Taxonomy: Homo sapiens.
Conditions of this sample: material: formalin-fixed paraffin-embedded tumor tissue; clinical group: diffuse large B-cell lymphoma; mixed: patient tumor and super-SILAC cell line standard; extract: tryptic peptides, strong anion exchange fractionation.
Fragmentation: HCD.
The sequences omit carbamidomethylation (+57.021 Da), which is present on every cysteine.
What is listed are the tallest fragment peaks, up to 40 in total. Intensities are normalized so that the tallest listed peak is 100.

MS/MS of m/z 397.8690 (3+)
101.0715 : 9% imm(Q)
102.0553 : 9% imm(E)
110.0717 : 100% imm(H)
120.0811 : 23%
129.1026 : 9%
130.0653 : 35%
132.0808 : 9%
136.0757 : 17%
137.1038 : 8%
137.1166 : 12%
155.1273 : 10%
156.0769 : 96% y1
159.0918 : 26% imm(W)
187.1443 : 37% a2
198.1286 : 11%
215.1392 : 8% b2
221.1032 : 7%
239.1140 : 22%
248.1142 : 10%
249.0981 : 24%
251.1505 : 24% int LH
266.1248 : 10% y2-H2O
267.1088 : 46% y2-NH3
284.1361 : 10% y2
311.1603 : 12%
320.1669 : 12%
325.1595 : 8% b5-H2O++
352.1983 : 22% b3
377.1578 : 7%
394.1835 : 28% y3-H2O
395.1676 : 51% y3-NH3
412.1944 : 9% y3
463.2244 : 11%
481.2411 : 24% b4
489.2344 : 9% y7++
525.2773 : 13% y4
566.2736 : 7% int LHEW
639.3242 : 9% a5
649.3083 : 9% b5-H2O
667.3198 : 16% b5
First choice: TLHEWLQQH
Estimated probability: 99%
Could also be: none close
Modified residues: none
Formula: C54H78N16O15
Protein: Multifunctional protein CAD (CAD, P27708)
Order taken from the database: T1-L2